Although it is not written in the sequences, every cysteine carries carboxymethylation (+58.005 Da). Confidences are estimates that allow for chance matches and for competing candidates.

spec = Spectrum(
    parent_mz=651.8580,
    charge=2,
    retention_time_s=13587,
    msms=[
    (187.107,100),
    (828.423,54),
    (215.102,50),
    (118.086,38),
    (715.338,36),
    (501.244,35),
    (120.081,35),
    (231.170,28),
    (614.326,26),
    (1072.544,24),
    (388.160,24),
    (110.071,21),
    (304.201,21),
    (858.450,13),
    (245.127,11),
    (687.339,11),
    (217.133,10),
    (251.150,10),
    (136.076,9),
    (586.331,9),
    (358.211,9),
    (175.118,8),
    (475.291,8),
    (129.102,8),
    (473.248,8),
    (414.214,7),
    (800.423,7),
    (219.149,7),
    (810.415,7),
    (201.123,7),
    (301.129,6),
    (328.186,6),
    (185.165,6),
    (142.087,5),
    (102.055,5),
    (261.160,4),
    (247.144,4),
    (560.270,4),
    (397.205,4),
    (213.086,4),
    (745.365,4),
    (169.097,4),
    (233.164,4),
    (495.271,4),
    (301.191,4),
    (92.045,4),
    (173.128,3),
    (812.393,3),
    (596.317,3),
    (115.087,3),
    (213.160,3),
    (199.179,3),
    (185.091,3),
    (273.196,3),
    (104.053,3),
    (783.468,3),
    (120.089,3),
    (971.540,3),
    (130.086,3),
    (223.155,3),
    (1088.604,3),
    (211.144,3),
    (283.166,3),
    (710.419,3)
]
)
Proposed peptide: DVLSYHIPFLV
Estimated confidence: 99%
Bonds covered: 6 of 10
Neutral mass: 1301.701 Da
Fragment annotation:
  118.086 y_1
  231.170 y_2
  475.291 y_4
  1088.604 y_9
  215.102 b_2
  328.186 b_3
  715.338 b_6
  828.423 b_7
  1072.544 b_9
  213.160 y_2-H2O
  397.205 b_4-H2O
  560.270 b_5-H2O
  810.415 b_7-H2O
  187.107 a_2
  800.423 a_7
  173.128 internal LS-CO
  201.123 internal LS
  211.144 internal IP
  217.133 internal PF-CO
  223.155 internal HI-CO
  233.164 internal FL-CO
  245.127 internal PF
  251.150 internal HI
  261.160 internal FL
  301.129 internal YH
  358.211 internal IPF
  388.160 internal SYH
  414.214 internal YHI
  495.271 internal HIPF
  501.244 internal LSYH
  110.071 imm. H
  120.081 imm. F
  136.076 imm. Y

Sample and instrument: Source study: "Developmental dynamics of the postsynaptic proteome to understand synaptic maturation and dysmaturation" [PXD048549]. The study's record names Callithrix jacchus and Mus musculus. Conditions of this sample: health: normal; time: adult; extract: postsynaptic density fraction. Digestion was done with trypsin. Which instrument and fragmentation? Q Exactive HF-X and HCD.